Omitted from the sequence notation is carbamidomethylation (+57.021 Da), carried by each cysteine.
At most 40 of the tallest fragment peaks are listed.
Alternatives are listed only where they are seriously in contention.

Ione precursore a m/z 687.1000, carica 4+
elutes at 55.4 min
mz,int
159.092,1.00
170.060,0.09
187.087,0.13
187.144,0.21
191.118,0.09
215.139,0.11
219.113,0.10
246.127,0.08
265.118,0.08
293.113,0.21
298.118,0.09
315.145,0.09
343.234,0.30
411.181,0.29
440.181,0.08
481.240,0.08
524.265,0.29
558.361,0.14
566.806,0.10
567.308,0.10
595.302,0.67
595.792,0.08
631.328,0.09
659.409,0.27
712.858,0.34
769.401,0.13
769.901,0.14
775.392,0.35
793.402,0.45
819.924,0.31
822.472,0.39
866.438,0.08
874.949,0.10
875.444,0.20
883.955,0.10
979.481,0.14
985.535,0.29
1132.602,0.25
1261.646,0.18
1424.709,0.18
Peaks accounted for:
343.234 y3 +PVK
558.361 y5 +SK
659.409 y6 +T
822.472 y7 +Y
985.535 y8 +Y
1132.602 y9 +F
566.806 y9^2
1261.646 y10 +E
631.328 y10^2
1424.709 y11 +Y
712.858 y11^2
769.401 y12^2 +L
819.924 y13^2 +T
883.955 y14^2 +Q
411.181 b3 +CIH
524.265 b4 +I
595.302 b5 +A
793.402 b7 +PT
979.481 b8 +W
874.949 y14-18^2
875.444 y14-17^2
775.392 b7-18
481.240 b8-18^2
595.792 b10-18^2
246.127 a2
567.308 a5
187.144 internal TL-28
215.139 internal TL
265.118 internal YT
293.113 internal YE
315.145 internal WQ
440.181 internal YEF
159.092 W immonium
769.901 y12^2 isotope
Top candidate: CIHIAPTWQTLYEFYYTSKPVK - 99%
Calculated mass: 2744.3672 Da
Matched intensity: 93%
Bonds covered: 15 of 21
Measured neutral mass: 2744.371 Da

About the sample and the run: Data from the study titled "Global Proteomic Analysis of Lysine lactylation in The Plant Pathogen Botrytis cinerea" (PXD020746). Conditions of this sample: organism: Botrytis cinerea; strain: B05.10; material: mycelium; genotype: wild type; medium: YEPD; extract: anti-lactyllysine enriched tryptic peptides. Digestion of the proteins employed trypsin. Fragmentation: HCD; instrument: Q Exactive HF.